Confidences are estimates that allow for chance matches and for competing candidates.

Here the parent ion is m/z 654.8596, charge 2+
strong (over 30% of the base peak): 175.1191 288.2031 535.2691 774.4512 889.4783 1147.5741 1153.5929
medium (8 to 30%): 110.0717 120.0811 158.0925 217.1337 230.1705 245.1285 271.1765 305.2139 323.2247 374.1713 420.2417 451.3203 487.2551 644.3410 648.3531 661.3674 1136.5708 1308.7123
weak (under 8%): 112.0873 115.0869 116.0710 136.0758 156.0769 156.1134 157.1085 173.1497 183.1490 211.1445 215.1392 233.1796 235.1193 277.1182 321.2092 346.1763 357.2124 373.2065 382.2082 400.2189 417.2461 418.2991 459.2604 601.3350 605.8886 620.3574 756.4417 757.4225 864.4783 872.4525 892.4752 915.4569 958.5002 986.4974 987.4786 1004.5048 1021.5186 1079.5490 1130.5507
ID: [TMTpro]-N[Deamidated]DIPFELR (prob. 99%)
Modifications: a TMTpro tag on the N-terminus and deamidation on N1
Molecular formula: C53[13C]7H94N12[15N]2O18
Bonds covered: 6 of 7
Protein: Glutathione S-transferase theta-1 (GSTT1, P30711)
Species: Homo sapiens
What each peak is:
112.09 → imm(R-NH3)
120.08 → imm(F)
157.11 → y1-H2O
158.09 → y1-NH3
175.12 → y1
183.15 → internal-IP-CO
211.14 → internal-IP
217.13 → internal-PF-CO
245.13 → internal-PF
271.18 → y2-NH3
277.12 → internal-FE
288.20 → y2
305.21 → tag ion
374.17 → internal-PFE
400.22 → y3-NH3
417.25 → y3
420.24 → b1
487.26 → internal-IPFE
535.27 → b2
620.36 → a3
644.34 → y5-NH3
648.35 → b3
661.37 → y5
756.44 → y6-H2O
757.42 → y6-NH3
774.45 → y6
864.48 → a5
872.45 → y7-NH3
889.48 → y7
892.48 → b5
1021.52 → b6
1308.71 → parent

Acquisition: Organism(s): Homo sapiens. Protease used: trypsin. Data were collected on Q Exactive HF-X. The software merged each recognised isotope cluster into one peak at charge 1.